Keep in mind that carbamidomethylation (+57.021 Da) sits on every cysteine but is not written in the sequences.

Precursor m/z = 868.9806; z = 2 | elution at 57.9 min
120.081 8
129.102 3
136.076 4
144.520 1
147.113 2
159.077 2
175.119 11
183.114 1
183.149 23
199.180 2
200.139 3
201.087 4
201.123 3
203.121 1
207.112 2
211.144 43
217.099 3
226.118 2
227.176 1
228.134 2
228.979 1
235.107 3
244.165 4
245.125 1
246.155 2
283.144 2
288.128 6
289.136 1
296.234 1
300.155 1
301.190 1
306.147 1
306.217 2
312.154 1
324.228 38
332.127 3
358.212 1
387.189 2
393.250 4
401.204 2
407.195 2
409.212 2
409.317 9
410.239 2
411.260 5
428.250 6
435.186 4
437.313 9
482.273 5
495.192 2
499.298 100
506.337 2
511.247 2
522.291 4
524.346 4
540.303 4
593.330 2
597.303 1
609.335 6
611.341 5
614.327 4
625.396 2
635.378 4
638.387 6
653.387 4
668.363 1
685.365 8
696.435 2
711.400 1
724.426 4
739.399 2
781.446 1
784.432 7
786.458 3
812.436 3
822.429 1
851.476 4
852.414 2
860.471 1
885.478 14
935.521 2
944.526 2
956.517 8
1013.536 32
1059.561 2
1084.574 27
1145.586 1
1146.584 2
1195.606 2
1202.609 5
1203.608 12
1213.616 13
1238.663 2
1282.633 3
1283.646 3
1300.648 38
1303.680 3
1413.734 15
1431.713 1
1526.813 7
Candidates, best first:
  LPLLSEAGATVADPQVR: 99%
Molecular formula: C76H129N21O25
Monoisotopic mass: 1735.9468 Da
Precursor error: -0.1 ppm
Measured neutral mass: 1735.947 Da
Peptide ends: one end was not made by the enzyme
Order not fixed by the main ion series: P14-V16
Ions assigned: 499.298 -> y4 | 211.144 -> b2 | 324.228 -> b3 | 1300.648 -> y13 | 1013.536 -> y10 | 1084.574 -> y11 | 183.149 -> a2 | 1413.734 -> y14 | 885.478 -> y8 | 1213.616 -> y12 | 175.119 -> y1 | 437.313 -> b4 | 409.317 -> a4 | 685.365 -> y6 | 956.517 -> y9 | 1526.813 -> y15 | 784.432 -> y7 | 611.341 -> internal PLLSEA | 411.260 -> internal PLLS | 482.273 -> y4-NH3 | 201.087 -> internal EA | 724.426 -> b7 | 653.387 -> b6 | 540.303 -> internal PLLSE | 524.346 -> b5 | 614.327 -> y5 | 635.378 -> b6-H2O | 812.436 -> y16++ | 200.139 -> internal QV-CO | 1283.646 -> y13-H2O isotope | 1282.633 -> y13-H2O | 201.123 -> internal LS | 306.217 -> b3-H2O | 506.337 -> b5-H2O | 199.180 -> internal LL-CO | 935.521 -> b10-H2O | 226.118 -> internal PQ | 625.396 -> a6 | 401.204 -> internal LSEA | 1238.663 -> b13 | 228.134 -> internal QV | 1195.606 -> y12-H2O | 387.189 -> internal TVAD | 296.234 -> a3 | 227.176 -> internal LL | 781.446 -> b8 | 183.114 -> internal LS-H2O | 860.471 -> p-NH3++ | 597.303 -> y5-NH3

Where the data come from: Proteins were proteolysed with trypsin. Acquisition details: instrument Orbitrap Exploris 480, fragmentation HCD.